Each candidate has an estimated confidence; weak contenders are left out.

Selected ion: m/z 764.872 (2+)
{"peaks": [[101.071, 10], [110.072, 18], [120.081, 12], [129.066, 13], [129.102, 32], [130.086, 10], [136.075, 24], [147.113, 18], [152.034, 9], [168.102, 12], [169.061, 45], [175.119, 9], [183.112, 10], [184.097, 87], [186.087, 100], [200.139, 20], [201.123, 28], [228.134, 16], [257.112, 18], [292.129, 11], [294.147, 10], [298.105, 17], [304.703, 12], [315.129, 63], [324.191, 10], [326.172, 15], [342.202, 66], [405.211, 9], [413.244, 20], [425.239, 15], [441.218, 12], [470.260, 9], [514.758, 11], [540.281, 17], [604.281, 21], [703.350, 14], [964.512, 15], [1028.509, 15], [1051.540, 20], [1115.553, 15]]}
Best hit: GQEVSPK(+100.02)VYFM(+15.99)K (prob. 99%)
Mods: succinylation on K7 and oxidation on M11
Elemental formula: C69H105N15O22S
Monoisotopic mass: 1527.7279 Da
Intensity explained: 58%
Bond coverage: 9 of 11
Species: Mus musculus
Order not shown by the fragments: G1-Q2, P6-K7
Assignments:
b2	186.087
b3	315.129
b2-NH3	169.061
y1-H2O	129.102
imm(Y)	136.075
y4	604.281
y8-CH4SO	1051.540
y1	147.113
b3-NH3	298.105
y4-CH4SO	540.281
int. PK(+100.02)	326.172
int. PK(+100.02)V	425.239
y8	1115.553
y7-CH4SO	964.512
y7	1028.509
y5	703.350
imm(F)	120.081
y3	441.218
y7 2+	514.758
y1-NH3	130.086
imm(Q)	101.071
y2	294.147

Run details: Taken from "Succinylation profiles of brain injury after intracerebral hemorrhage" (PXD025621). Species of origin: Mus musculus. The sample: strain: C57BL/6; material: brain tissue; treatment: sham (saline injection); time: 3 days after surgery; extract: succinyllysine-enriched peptides. Protease for the digest: trypsin. Measured on Q Exactive HF (HCD).